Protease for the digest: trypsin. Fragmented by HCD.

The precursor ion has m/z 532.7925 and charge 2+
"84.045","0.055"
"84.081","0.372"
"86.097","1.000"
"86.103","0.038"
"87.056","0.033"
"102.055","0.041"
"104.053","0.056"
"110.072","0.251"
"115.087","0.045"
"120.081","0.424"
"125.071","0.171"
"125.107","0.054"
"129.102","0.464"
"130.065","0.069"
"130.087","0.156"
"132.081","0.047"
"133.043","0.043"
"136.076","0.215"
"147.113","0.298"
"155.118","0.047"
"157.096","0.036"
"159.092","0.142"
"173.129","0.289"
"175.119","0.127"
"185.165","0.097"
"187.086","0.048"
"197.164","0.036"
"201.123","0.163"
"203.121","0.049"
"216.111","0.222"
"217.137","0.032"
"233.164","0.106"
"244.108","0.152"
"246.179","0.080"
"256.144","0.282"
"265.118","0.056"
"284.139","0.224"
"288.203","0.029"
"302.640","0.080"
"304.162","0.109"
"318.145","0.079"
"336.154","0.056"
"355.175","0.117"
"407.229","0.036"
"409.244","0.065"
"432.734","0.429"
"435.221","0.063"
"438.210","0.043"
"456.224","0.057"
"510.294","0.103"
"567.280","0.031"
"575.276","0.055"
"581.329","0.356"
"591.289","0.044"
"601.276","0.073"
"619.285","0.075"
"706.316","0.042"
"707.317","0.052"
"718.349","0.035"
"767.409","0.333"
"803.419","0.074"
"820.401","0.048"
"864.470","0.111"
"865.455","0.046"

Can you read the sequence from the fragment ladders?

The precursor, m/z 532.7925 with charge state 2+, has neutral mass 1063.570 Da.

The y series goes from the C-terminus, and its starting value is water plus a proton (19.018):
y1 147.113: +128.095 = K
y2 246.179: +99.066 = V
y3 409.244: +163.065 = Y
y4 510.294: +101.050 = T
y5 581.329: +71.035 = A
y6 767.409: +186.080 = W
y7 864.470: +97.061 = P
Step from the last y ion to MH+: 200.11 = possibly L/I + S, or T + V

Sequence with mass gaps: <gap 200.11>PWATYVK.

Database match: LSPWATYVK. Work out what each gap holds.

LS weighs 200.116, for the gap of 200.11.
The whole peptide comes to 1063.570 Da, against 1063.570 measured.

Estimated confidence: 99%
Peak assignments:
84.081	imm K-NH3
86.097	imm L/I
129.102	y(1)-H2O
130.087	y(1)-NH3
136.076	imm Y
147.113	y(1)
159.092	imm W
173.129	a(2)
201.123	b(2)
246.179	y(2)
256.144	int(PW-CO)
265.118	int(TY)
284.139	int(PW)
318.145	int(ATY-H2O)
336.154	int(ATY)
355.175	int(PWA)
409.244	y(3)
432.734	y(7)^2
435.221	int(ATYV)
456.224	int(PWAT)
510.294	y(4)
581.329	y(5)
619.285	int(PWATY)
767.409	y(6)
864.470	y(7)